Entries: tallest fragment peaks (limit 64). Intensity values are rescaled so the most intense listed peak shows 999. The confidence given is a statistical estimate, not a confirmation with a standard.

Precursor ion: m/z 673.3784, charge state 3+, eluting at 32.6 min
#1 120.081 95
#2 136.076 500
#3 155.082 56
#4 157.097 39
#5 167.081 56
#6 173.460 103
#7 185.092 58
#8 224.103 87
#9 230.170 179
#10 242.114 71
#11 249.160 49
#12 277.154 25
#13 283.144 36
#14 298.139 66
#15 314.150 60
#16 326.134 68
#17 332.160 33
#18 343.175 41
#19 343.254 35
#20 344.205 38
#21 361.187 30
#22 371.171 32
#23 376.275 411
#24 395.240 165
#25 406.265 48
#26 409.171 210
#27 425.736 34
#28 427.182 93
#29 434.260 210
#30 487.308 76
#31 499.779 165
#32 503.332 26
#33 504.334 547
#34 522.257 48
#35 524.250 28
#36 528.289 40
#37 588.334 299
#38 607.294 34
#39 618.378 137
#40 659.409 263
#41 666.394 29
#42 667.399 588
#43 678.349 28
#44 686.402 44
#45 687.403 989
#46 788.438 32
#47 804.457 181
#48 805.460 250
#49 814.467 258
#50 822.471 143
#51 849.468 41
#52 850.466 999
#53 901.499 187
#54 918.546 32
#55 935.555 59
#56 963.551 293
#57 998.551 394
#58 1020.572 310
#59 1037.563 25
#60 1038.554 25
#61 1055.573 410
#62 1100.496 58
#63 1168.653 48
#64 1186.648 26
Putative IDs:
#1 [+229.1629]-GFPGVYIGPSFYQK[+229.1629] (secure, 99%)
Formula: C93[13C]8H146N18[15N]2O23 | Theoretical neutral mass: 2017.1079 Da | Error: +2.7 ppm | Matched intensity: 81% | Backbone bonds with an ion: 11 of 13 | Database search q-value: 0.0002 | Protein: Transmembrane protease serine 12 (TMPRSS12, Q86WS5) | Position in protein: 298-311 | Protein's organism: Homo sapiens | Neutral mass: 2017.113 Da
Fragment ions: 850.47 -> b6, 687.40 -> b5, 667.40 -> y3, 504.33 -> y2, 136.08 -> immonium Y, 376.28 -> y1, 1055.57 -> y7, 998.55 -> y6, 1020.57 -> b8, 588.33 -> b4, 963.55 -> b7, 659.41 -> a5, 814.47 -> y4, 434.26 -> b2, 901.50 -> y5, 230.17 -> whole tag, 499.78 -> y6++, 822.47 -> a6, 120.08 -> immonium F, 224.10 -> internal-GPS-H2O, 487.31 -> y2-NH3, 242.11 -> internal-GPS, 314.15 -> internal-PSF-H2O, 935.56 -> a7, 185.09 -> internal-PS, 155.08 -> internal-PG, 167.08 -> internal-PS-H2O, 249.16 -> internal-YI-CO, 406.27 -> a2, 1168.65 -> y8, 528.29 -> y7++, 157.10 -> internal-GV, 332.16 -> internal-PSF, 1186.65 -> b10-H2O, 1038.55 -> y7-NH3, 277.15 -> internal-YI, 1037.56 -> y7-H2O

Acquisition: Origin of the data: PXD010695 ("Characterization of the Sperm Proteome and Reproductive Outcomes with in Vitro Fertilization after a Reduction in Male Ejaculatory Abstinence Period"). The sample originates from Homo sapiens. Sample details: material: sperm from semen; clinical group: normal. The digest was prepared with trypsin. These are HCD spectra acquired on Orbitrap Fusion.